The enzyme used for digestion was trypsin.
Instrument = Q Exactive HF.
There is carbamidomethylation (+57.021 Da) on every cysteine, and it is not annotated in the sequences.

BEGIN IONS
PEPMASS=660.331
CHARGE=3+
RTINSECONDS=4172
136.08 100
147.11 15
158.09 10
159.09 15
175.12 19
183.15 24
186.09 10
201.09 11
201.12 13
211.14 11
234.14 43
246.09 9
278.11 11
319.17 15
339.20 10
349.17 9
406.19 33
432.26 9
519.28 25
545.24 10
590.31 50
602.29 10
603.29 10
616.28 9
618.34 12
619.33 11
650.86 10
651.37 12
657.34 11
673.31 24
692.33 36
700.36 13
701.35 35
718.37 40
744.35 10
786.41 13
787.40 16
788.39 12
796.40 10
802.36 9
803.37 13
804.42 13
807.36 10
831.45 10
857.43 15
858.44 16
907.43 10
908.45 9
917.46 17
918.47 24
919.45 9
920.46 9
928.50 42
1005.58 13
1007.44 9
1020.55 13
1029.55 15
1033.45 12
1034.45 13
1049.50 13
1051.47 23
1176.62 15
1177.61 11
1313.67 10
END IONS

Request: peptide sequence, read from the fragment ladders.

From precursor m/z 660.331 and charge 3+, the neutral mass comes to 1977.971 Da.

y ions, from the C-terminus, starting at water plus a proton (19.018):
y1 147.11: +128.09 = K
y2 234.14: +87.03 = S
y3 349.17: +115.03 = D
y4 406.19: +57.02 = G
y5 519.28: +113.09 = L/I
y6 590.31: +71.03 = A
y7 718.37: +128.06 = Q
y8 831.45: +113.08 = L/I
y9 928.50: +97.05 = P
y10 1029.55: +101.05 = T
y11 1176.62: +147.07 = F
y12 1313.67: +137.05 = H
MH+ - last y ion: 665.31 = an unresolved gap

Reading, N- to C-terminus: {665.31}HFTPLQALGDSK (unresolved stretches are given as masses). L stands for leucine or isoleucine, which have the same mass.

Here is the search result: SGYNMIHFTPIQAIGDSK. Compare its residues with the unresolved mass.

665.31: SGYNMI, 665.284 by calculation
Peptide mass: 1977.962 Da (calculated).

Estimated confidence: confident
Annotated peaks:
| m/z | ion |
|---|---|
| 136.08 | immonium Y |
| 147.11 | y1 |
| 183.15 | internal-PI-28 |
| 211.14 | internal-PI |
| 234.14 | y2 |
| 246.09 | internal-NM |
| 278.11 | internal-YN |
| 339.20 | internal-PIQ |
| 349.17 | y3 |
| 406.19 | y4 |
| 519.28 | y5 |
| 590.31 | y6 |
| 657.34 | y12^2 |
| 700.36 | y7-18 |
| 701.35 | y7-17 |
| 718.37 | y7 |
| 787.40 | b14^2 |
| 831.45 | y8 |
| 928.50 | y9 |
| 1029.55 | y10 |
| 1033.45 | b9-18 |
| 1034.45 | b9-17 |
| 1051.47 | b9 |
| 1176.62 | y11 |
| 1313.67 | y12 |